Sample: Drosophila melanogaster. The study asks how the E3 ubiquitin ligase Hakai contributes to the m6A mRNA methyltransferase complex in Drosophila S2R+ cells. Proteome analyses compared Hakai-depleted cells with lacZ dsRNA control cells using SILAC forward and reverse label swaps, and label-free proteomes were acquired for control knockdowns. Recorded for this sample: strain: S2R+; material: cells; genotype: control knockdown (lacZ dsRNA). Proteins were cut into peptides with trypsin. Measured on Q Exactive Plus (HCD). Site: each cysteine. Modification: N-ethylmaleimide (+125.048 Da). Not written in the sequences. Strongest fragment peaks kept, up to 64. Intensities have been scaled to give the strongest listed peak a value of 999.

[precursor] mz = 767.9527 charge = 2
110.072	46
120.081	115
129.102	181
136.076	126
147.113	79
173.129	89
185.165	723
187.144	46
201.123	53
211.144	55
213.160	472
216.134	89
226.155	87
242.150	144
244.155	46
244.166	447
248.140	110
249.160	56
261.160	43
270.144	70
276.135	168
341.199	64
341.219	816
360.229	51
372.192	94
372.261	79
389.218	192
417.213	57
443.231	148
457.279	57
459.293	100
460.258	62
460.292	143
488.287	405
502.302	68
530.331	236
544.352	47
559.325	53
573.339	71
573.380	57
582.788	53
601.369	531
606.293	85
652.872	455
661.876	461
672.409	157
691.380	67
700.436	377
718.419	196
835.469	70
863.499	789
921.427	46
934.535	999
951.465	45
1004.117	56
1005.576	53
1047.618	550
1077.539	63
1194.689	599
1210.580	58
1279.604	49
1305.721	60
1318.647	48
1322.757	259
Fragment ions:
b(8): 934.535
b(3): 341.219
y(8): 863.499
a(2): 185.165
y(11): 1194.689
y(10): 1047.618
b(5): 601.369
b(2): 213.160
y(12)++: 661.876
y(12)-H2O++: 652.872
y(2): 244.166
b(4): 488.287
y(7): 700.436
y(12): 1322.757
y(5): 530.331
y(13)++: 718.419
internal IQF: 389.218
y(1)-H2O: 129.102
internal QF: 276.135
b(6): 672.409
internal IQ: 242.150
a(4): 460.292
immonium Y: 136.076
immonium F: 120.081
internal QF-CO: 248.140
y(4): 459.293
internal SK: 216.134
y(2)-H2O: 226.155
y(3): 372.261
y(1): 147.113
b(7): 835.469
internal IQFL: 502.302
internal QFLA: 460.258
y(12)-NH3: 1305.721
a(5): 573.380
b(9): 1005.576
internal FL: 261.160
Proposed sequence: VIQFLAYVAASKPK, 0.99
Formula: C74H119N17O18
Monoisotopic mass: 1533.8919 Da
Precursor mass error: -0.7 ppm
Share of listed intensity explained: 86%
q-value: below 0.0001
Residues the ladder does not order: none